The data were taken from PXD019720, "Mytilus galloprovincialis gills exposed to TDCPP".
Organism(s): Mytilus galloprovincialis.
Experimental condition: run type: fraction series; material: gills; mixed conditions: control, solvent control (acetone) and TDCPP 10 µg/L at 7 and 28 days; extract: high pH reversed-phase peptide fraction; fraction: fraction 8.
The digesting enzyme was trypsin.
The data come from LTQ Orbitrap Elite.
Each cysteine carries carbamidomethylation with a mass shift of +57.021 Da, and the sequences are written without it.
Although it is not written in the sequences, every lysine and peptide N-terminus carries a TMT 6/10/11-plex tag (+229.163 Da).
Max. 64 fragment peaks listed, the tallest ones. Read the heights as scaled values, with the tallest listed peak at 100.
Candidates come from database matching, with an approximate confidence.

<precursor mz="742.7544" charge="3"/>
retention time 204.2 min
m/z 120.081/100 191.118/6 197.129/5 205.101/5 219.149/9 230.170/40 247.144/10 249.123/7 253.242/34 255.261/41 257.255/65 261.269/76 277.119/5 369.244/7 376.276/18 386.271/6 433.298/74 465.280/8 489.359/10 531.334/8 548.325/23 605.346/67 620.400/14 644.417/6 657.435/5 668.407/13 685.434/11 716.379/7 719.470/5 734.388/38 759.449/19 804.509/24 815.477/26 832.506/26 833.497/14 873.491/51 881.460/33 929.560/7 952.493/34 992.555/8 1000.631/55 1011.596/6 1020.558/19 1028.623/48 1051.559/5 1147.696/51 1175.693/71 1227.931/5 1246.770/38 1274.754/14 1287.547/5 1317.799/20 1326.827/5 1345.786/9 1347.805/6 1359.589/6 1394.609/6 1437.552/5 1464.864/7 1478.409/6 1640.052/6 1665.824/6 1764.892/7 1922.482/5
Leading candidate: RIWFPVFVAFEGN[Deamidated]GK
Estimated confidence: secure
PTMs: deamidation on N13
Theoretical neutral mass: 2225.2403 Da
Matched intensity: 66%
Cleavages seen: 13 of 14
Species: Mytilus galloprovincialis
Measured neutral mass: 2225.241 Da
Marked peaks:
m/z 120.081/100 [imm(F)] 191.118/6 [n/a] 197.129/5 [internal PV] 205.101/5 [n/a] 219.149/9 [internal VF-CO] 230.170/40 [intact tag] 247.144/10 [internal VF] 249.123/7 [internal FE-CO] 253.242/34 [n/a] 255.261/41 [n/a] 257.255/65 [n/a] 261.269/76 [n/a] 277.119/5 [internal FE] 369.244/7 [n/a] 376.276/18 [y(1)] 386.271/6 [b(1)] 433.298/74 [y(2)] 465.280/8 [b(5)^2+] 489.359/10 [n/a] 531.334/8 [n/a] 548.325/23 [y(3)] 605.346/67 [y(4)] 620.400/14 [n/a] 644.417/6 [n/a] 657.435/5 [a(3)] 668.407/13 [b(3)-NH3] 685.434/11 [b(3)] 716.379/7 [y(5)-H2O] 719.470/5 [n/a] 734.388/38 [y(5)] 759.449/19 [n/a] 804.509/24 [a(4)] 815.477/26 [b(4)-NH3] 832.506/26 [b(4)] 833.497/14 [n/a] 873.491/51 [n/a] 881.460/33 [y(6)] 929.560/7 [b(5)] 952.493/34 [y(7)] 992.555/8 [n/a] 1000.631/55 [a(6)] 1011.596/6 [b(6)-NH3] 1020.558/19 [n/a] 1028.623/48 [b(6)] 1051.559/5 [y(8)] 1147.696/51 [a(7)] 1175.693/71 [b(7)] 1227.931/5 [n/a] 1246.770/38 [a(8)] 1274.754/14 [b(8)] 1287.547/5 [n/a] 1317.799/20 [a(9)] 1326.827/5 [n/a] 1345.786/9 [b(9)] 1347.805/6 [n/a] 1359.589/6 [n/a] 1394.609/6 [n/a] 1437.552/5 [n/a] 1464.864/7 [n/a] 1478.409/6 [n/a] 1640.052/6 [n/a] 1665.824/6 [n/a] 1764.892/7 [n/a] 1922.482/5 [n/a]